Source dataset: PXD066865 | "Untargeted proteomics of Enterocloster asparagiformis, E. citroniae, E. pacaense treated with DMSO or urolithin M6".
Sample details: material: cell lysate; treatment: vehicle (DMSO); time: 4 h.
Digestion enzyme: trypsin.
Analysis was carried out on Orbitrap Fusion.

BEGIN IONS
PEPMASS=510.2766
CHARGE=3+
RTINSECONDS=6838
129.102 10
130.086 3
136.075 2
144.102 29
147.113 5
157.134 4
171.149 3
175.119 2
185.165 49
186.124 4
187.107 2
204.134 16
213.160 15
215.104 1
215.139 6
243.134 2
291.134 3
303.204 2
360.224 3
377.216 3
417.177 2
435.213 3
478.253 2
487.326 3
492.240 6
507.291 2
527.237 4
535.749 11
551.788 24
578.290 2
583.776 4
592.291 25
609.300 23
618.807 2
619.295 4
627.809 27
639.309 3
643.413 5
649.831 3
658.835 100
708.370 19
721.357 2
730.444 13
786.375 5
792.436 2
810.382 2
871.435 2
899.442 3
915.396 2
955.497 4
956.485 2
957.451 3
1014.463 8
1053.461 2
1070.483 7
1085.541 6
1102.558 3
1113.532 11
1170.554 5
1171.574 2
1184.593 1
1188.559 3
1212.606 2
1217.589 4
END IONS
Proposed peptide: LVVDFYREFGVGK
Certainty: 0.99
PTMs: none | Elemental formula: C73H109N17O19 | Calculated mass: 1527.8086 Da | Precursor mass error: -0.4 ppm | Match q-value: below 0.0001 | Taxon: [Clostridium] asparagiforme | Stretches of unproven order: R7-E8
Ions assigned:
- y1-H2O, 129.102
- y1-NH3, 130.086
- imm. Y, 136.075
- y1, 147.113
- a2, 185.165
- y2-H2O, 186.124
- y2-NH3, 187.107
- y2, 204.134
- b2, 213.160
- int VD, 215.104
- y3, 303.204
- y4, 360.224
- y8++, 478.253
- y5, 507.291
- y9++, 551.788
- y10++, 609.300
- y11-H2O++, 649.831
- y11++, 658.835
- y12++, 708.370
- y7, 792.436
- y8, 955.497
- y9-NH3, 1085.541
- y9, 1102.558
- y10, 1217.589